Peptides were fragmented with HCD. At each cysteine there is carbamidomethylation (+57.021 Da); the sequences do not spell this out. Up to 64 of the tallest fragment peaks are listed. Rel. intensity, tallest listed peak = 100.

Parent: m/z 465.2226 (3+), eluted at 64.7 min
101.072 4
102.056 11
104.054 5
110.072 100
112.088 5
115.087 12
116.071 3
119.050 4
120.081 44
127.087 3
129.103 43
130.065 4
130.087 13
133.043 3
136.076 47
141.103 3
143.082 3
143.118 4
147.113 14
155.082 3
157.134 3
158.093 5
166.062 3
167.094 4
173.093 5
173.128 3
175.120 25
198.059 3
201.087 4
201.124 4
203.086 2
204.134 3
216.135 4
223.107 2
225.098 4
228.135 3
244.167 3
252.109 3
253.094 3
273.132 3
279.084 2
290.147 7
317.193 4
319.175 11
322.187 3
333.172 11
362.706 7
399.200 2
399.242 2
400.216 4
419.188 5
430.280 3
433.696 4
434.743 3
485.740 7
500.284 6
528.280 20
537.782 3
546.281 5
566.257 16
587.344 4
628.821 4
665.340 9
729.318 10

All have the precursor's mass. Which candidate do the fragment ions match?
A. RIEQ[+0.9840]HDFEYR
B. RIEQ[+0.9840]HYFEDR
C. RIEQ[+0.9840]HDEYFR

B; RIEQ[+0.9840]HYFEDR.

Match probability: 99%
Ions assigned: 110.072 [immonium H], 136.076 [immonium Y], 120.081 [immonium F], 175.120 [y1], 528.280 [b4], 566.257 [y4], 333.172 [b5(2+)], 102.056 [immonium E], 729.318 [y5], 665.340 [b5], 290.147 [y2], 500.284 [a4], 158.093 [y1-NH3], 112.088 [immonium R-NH3], 419.188 [y3], 433.696 [y6(2+)], 127.087 [b2-NH3(2+)], 399.242 [b3]